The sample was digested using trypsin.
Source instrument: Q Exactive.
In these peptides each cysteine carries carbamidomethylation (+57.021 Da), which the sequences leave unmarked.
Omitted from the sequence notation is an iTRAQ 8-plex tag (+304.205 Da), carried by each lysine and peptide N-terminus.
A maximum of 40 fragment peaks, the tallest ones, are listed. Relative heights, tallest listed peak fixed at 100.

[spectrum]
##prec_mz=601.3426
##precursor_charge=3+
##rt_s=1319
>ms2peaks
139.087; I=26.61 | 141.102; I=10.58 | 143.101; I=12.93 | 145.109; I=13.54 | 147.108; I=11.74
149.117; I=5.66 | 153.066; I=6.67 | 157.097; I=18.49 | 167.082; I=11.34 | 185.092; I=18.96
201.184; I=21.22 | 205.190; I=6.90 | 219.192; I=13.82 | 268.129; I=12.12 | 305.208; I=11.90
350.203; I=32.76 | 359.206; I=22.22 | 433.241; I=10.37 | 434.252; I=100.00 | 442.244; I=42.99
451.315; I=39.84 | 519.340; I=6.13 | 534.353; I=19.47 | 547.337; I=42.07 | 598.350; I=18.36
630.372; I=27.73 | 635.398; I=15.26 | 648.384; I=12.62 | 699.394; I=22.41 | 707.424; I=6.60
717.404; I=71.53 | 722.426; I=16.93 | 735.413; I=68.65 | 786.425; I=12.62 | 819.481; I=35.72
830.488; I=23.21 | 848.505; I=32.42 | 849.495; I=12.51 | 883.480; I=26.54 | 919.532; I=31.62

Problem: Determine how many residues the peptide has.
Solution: Length: 11 residues.

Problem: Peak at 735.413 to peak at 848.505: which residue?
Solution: Spacing 113.092 -> leucine or isoleucine (L/I), residue mass 113.084.

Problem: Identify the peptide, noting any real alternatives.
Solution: EITSLAPSTM[Oxidation]K [0.99]

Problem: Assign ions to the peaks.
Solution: {"y1": 451.315, "y2": 598.350, "y3": 699.394, "y3^2": 350.203, "y4": 786.425, "y5": 883.480, "y5^2": 442.244, "b1": 434.252, "b2": 547.337, "b3": 648.384, "b4": 735.413, "b5": 848.505, "b6": 919.532, "y2-64": 534.353, "y3-64": 635.398, "y4-64": 722.426, "y5-64": 819.481, "y5-18^2": 433.241, "b3-18": 630.372, "b4-18": 717.404, "b5-18": 830.488, "a2": 519.340, "a4": 707.424, "int(PS-28)": 157.097, "int(PS-18)": 167.082, "int(PS)": 185.092, "whole tag": 305.208}

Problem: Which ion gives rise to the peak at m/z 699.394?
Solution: m/z 699.394 is due to y3, that is, the last 3 residues (TMK), charge 1+.